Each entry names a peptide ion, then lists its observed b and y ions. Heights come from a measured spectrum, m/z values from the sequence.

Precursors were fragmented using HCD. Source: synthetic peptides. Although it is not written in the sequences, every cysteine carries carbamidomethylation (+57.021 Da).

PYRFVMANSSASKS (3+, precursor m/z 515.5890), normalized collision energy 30
106.050	270 (y1)
161.092	20 (y3(2+))
234.145	280 (y2)
240.127	50 (y5(2+))
282.650	120 (b4(2+))
283.643	80 (y6(2+))
321.177	370 (y3)
332.184	679 (b5(2+))
340.664	40 (y7(2+))
392.214	470 (y4)
397.705	609 (b6(2+))
417.224	140 (b3)
433.223	260 (b7(2+))
479.246	619 (y5)
490.245	390 (b8(2+))
533.761	200 (b9(2+))
564.293	190 (b4)
566.278	659 (y6)
577.277	70 (b10(2+))
642.822	100 (y12(2+))
656.311	40 (b12(2+))
663.361	999 (b5)
680.321	569 (y7)
724.354	290 (y13(2+))
751.358	430 (y8)
794.402	629 (b6)
865.439	559 (b7)
882.399	170 (y9)
979.482	200 (b8)
1066.514	50 (b9)

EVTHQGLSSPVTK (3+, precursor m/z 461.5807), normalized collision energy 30
147.113	240 (y1)
222.644	250 (y4(2+))
229.118	20 (b2)
248.160	330 (y2)
266.160	50 (y5(2+))
309.676	10 (y6(2+))
347.229	80 (y3)
444.282	619 (y4)
467.225	20 (b4)
527.288	70 (y10(2+))
531.314	230 (y5)
577.812	180 (y11(2+))
618.346	999 (y6)
627.346	120 (y12(2+))
652.305	40 (b6)
731.430	40 (y7)
788.451	70 (y8)
916.510	50 (y9)

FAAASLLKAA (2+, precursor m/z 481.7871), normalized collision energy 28
161.092	120 (y2)
219.113	719 (b2)
289.187	200 (y3)
290.150	519 (b3)
301.697	20 (y6(2+))
361.187	110 (b4)
372.734	30 (y8(2+))
401.745	40 (b8(2+))
402.271	130 (y4)
437.263	30 (b9(2+))
448.219	40 (b5)
515.355	100 (y5)
561.303	40 (b6)
602.387	460 (y6)
673.424	460 (y7)
744.461	999 (y8)
802.482	20 (b8)
873.519	50 (b9)

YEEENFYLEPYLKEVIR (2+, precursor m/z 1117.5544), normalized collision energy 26
175.119	90 (y1)
288.203	30 (y2)
293.113	70 (b2)
387.271	70 (y3)
422.156	70 (b3)
516.314	90 (y4)
551.198	70 (b4)
644.409	90 (y5)
665.241	100 (b5)
711.903	20 (y11(2+))
757.493	50 (y6)
812.310	190 (b6)
842.459	160 (y13(2+))
906.980	160 (y14(2+))
971.501	310 (y15(2+))
975.373	120 (b7)
1017.609	999 (y8)
1036.023	50 (y16(2+))
1088.457	100 (b8)
1146.652	490 (y9)
1217.500	140 (b9)
1259.736	360 (y10)
1422.799	320 (y11)
1569.868	60 (y12)
1683.911	30 (y13)

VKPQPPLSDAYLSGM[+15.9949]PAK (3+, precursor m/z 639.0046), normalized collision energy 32
147.113	70 (y1)
218.150	50 (y2)
228.171	110 (b2)
275.671	10 (b5(2+))
315.203	500 (y3)
324.197	50 (b6(2+))
360.191	40 (y7(2+))
441.723	10 (y8(2+))
453.282	40 (b4)
462.238	30 (y4)
481.769	70 (b9(2+))
517.287	60 (b10(2+))
519.260	300 (y5)
550.335	40 (b5)
598.819	30 (b11(2+))
606.292	999 (y6)
719.376	589 (y7)
731.866	140 (y14(2+))
760.472	50 (b7)
847.504	10 (b8)
882.439	210 (y8)
953.476	30 (y9)
962.531	220 (b9)
1033.568	400 (b10)
1196.631	170 (b11)

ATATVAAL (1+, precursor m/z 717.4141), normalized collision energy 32
132.102	57 (y1)
173.092	509 (b2)
203.139	189 (y2)
244.129	151 (b3)
274.176	57 (y3)
345.177	999 (b4)
373.245	57 (y4)
444.245	415 (b5)
515.282	302 (b6)
586.320	94 (b7)

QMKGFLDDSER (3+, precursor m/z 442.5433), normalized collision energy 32
175.119	250 (y1)
260.106	20 (b2)
304.162	90 (y2)
388.201	10 (b3)
391.194	609 (y3)
445.223	20 (b4)
506.221	619 (y4)
533.762	60 (y9(2+))
576.255	120 (b10(2+))
592.291	60 (b5)
621.247	999 (y5)
734.332	120 (y6)
881.400	30 (y7)
938.421	120 (y8)
1066.516	10 (y9)